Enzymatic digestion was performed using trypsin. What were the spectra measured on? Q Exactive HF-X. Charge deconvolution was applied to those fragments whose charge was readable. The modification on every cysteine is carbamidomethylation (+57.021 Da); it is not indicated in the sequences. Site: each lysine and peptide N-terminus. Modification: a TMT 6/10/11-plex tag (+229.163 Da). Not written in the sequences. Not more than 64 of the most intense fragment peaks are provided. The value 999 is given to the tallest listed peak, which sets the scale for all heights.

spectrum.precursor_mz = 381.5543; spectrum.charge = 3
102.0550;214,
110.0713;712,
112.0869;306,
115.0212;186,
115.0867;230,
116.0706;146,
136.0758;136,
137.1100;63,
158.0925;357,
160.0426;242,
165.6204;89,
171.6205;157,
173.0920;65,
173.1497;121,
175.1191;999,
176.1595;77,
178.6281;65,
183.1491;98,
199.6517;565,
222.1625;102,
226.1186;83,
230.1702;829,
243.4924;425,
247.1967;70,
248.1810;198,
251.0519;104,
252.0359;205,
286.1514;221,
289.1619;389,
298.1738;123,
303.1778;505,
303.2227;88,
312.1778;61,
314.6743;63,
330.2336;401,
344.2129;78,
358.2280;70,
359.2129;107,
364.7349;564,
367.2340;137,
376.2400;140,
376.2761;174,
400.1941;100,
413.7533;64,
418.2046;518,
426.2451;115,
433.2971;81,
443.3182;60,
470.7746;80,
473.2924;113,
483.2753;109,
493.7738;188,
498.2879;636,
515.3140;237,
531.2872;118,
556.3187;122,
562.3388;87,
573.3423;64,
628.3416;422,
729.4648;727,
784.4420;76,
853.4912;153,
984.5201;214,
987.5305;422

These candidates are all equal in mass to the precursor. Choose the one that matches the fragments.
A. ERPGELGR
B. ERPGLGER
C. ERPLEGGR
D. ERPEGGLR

Candidate C, ERPLEGGR.

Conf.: 0.99
Peak annotations: 175.12 (y1) | 289.16 (y3) | 418.20 (y4) | 531.29 (y5) | 628.34 (y6) | 314.67 (y6 2+) | 784.44 (y7) | 359.21 (b1) | 515.31 (b2) | 158.09 (y1-NH3) | 400.19 (y4-H2O) | 498.29 (b2-NH3) | 298.17 (b3-NH3 2+) | 102.06 (imm E) | 112.09 (imm R-NH3) | 230.17 (whole tag)